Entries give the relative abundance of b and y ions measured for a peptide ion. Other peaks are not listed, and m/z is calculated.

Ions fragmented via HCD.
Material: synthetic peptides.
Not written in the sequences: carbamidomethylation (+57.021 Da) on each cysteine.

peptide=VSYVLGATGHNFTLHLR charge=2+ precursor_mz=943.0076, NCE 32
(175.119 12) = y1
(187.108 4) = b2
(288.203 9) = y2
(350.171 46) = b3
(425.262 12) = y3
(449.239 18) = b4
(519.286 4) = y8++
(538.346 7) = y4
(547.796 4) = y9++
(598.320 7) = y10++
(633.839 6) = y11++
(639.394 7) = y5
(662.349 24) = y12++
(718.891 34) = y13++
(768.426 12) = y14++
(786.462 12) = y6
(849.957 8) = y15++
(893.473 6) = y16++
(900.505 23) = y7
(1037.564 15) = y8
(1094.585 35) = y9
(1195.633 37) = y10
(1266.670 20) = y11
(1323.692 100) = y12
(1436.776 58) = y13
(1460.753 2) = b14
(1535.844 8) = y14

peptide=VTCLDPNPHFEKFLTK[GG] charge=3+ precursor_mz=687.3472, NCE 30
(201.123 20) = b2
(261.156 18) = y1
(361.154 5) = b3
(362.203 24) = y2
(474.238 1) = b4
(475.287 6) = y3
(582.314 5) = y8++
(589.265 3) = b5
(622.356 4) = y4
(630.840 25) = y9++
(687.862 7) = y10++
(736.388 100) = y11++
(750.451 3) = y5
(793.902 30) = y12++
(850.444 36) = y13++
(879.493 5) = y6
(900.443 1) = b15++
(930.459 40) = y14++
(980.983 14) = y15++
(1026.562 8) = y7
(1163.621 3) = y8
(1260.674 12) = y9
(1374.716 1) = y10
(1471.769 4) = y11

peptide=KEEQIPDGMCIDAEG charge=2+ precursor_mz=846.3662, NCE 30
(205.082 8) = y2
(258.145 6) = b2
(276.119 7) = y3
(387.187 4) = b3
(391.146 3) = y4
(504.230 2) = y5
(514.740 1) = b9++
(515.246 9) = b4
(594.755 5) = b10++
(628.330 100) = b5
(651.297 2) = b11++
(664.261 4) = y6
(708.810 3) = b12++
(725.383 3) = b6
(744.329 3) = b13++
(808.850 2) = b14++
(840.410 10) = b7
(897.431 7) = b8
(1028.472 22) = b9
(1064.402 31) = y10
(1177.486 2) = y11
(1188.502 14) = b10
(1301.586 7) = b11
(1416.613 4) = b12
(1487.651 1) = b13

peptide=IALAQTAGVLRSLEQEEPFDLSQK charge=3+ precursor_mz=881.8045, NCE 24
(147.113 4) = y1
(185.128 93) = b2
(275.171 6) = y2
(298.213 76) = b3
(362.203 19) = y3
(369.250 40) = b4
(417.721 14) = y7++
(475.287 22) = y4
(497.308 27) = b5
(547.838 6) = b11++
(590.314 6) = y5
(591.354 6) = b12++
(598.356 14) = b6
(610.793 6) = y10++
(647.896 3) = b13++
(669.393 14) = b7
(675.315 2) = y11++
(712.417 10) = b14++
(726.414 4) = b8
(737.383 3) = y6
(775.373 2) = y13++
(776.446 7) = b15++
(825.483 9) = b9
(834.436 81) = y7
(840.968 13) = b16++
(853.423 19) = y14++
(905.489 18) = b17++
(909.965 32) = y15++
(938.567 3) = b10
(959.499 13) = y16++
(963.478 19) = y8
(988.010 92) = y17++
(1023.529 71) = y18++
(1074.053 100) = y19++
(1085.063 2) = b20++
(1092.521 12) = y9
(1094.668 2) = b11
(1138.082 78) = y20++
(1141.605 6) = b21++
(1173.600 67) = y21++
(1181.700 1) = b12
(1220.579 7) = y10
(1230.142 29) = y22++
(1265.661 10) = y23++
(1294.784 4) = b13
(1349.622 7) = y11
(1423.827 4) = b14
(1549.738 2) = y13
(1809.970 1) = b17

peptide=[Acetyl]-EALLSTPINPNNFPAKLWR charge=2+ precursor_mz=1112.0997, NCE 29
(175.119 9) = y1
(243.098 30) = b2
(356.182 100) = b3
(361.198 13) = y2
(469.266 56) = b4
(474.282 13) = y3
(556.298 13) = b5
(602.377 5) = y4
(621.841 5) = y10++
(657.345 2) = b6
(678.862 9) = y11++
(770.467 28) = y6
(783.931 52) = y13++
(834.454 16) = y14++
(877.970 13) = y15++
(917.536 9) = y7
(934.513 11) = y16++
(991.055 4) = y17++
(1026.573 11) = y18++
(1031.578 4) = y8
(1145.621 2) = y9
(1242.674 46) = y10
(1356.717 15) = y11
(1453.732 3) = b13
(1566.854 45) = y13
(1667.902 5) = y14
(1754.934 8) = y15

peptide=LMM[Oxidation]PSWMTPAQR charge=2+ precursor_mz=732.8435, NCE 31
(175.119 5) = y1
(245.132 19) = b2
(303.178 2) = y2
(392.167 15) = b3
(471.267 19) = y4
(537.263 6) = y9++
(572.315 14) = y5
(610.781 6) = y10++
(703.356 20) = y6
(889.435 15) = y7
(976.467 11) = y8
(1073.520 100) = y9
(1220.555 4) = y10

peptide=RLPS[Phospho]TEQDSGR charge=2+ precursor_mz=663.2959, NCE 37
(175.119 21) = y1
(232.140 5) = y2
(270.192 43) = b2
(319.172 100) = y3
(367.245 2) = b3
(434.199 5) = y4
(562.258 13) = y5
(691.301 4) = y6
(792.348 12) = y7
(1007.419 3) = b8

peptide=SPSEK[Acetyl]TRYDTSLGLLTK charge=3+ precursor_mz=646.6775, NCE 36
(147.113 50) = y1
(185.092 54) = b2
(248.160 96) = y2
(272.124 8) = b3
(361.245 32) = y3
(401.167 2) = b4
(474.329 9) = y4
(531.350 25) = y5
(553.759 3) = b9++
(604.283 10) = b10++
(644.434 8) = y6
(684.380 19) = y12++
(731.466 10) = y7
(769.433 22) = y13++
(832.514 11) = y8
(833.954 30) = y14++
(877.470 100) = y15++